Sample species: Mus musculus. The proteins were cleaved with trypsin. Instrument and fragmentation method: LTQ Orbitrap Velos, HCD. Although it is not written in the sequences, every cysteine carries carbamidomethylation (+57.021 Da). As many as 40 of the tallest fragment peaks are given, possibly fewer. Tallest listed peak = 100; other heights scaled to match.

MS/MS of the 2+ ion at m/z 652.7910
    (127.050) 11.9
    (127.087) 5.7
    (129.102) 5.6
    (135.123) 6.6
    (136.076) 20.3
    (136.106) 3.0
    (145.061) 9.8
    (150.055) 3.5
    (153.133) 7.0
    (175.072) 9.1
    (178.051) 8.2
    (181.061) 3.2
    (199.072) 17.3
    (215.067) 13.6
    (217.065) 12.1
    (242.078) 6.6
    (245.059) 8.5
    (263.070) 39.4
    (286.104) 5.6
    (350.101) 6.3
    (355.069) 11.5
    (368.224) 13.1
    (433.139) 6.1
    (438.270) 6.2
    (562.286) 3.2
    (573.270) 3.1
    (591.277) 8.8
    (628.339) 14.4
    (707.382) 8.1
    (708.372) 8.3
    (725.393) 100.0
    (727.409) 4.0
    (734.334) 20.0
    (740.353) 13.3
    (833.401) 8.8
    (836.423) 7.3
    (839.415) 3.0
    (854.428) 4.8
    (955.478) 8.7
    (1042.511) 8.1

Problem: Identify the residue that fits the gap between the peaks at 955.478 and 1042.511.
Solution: The gap amounts to 87.033; the matching residue is serine (S) at residue mass 87.032.

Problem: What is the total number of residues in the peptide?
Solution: Peptide length = 11 residues.

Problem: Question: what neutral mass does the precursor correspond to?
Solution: Neutral mass: 1303.567 Da; formula: (m/z − 1.00728) × 2.

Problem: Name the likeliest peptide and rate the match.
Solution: M[+15.9949]DSTEPPYSQK[+6.0201], confident, 99%

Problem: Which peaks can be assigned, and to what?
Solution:
- 135.123: y_1-H2O
- 136.076: Y immonium
- 136.106: y_1-NH3
- 153.133: y_1
- 199.072: b_2-CH4SO
- 245.059: b_2-H2O
- 263.070: b_2
- 286.104: b_3-CH4SO
- 350.101: b_3
- 368.224: y_3
- 433.139: b_4-H2O
- 573.270: int PPYSQ
- 628.339: y_5
- 707.382: y_6-H2O
- 708.372: y_6-NH3
- 725.393: y_6
- 836.423: y_7-H2O
- 854.428: y_7
- 955.478: y_8
- 1042.511: y_9

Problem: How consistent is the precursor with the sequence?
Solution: Using the theoretical m/z of 652.7922, one obtains an error of -1.8 ppm.

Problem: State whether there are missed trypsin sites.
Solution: Count: 0.

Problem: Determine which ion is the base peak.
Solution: The ion observed at m/z 725.393 is y_6. It represents the last 6 residues (PPYSQK), charge 1+.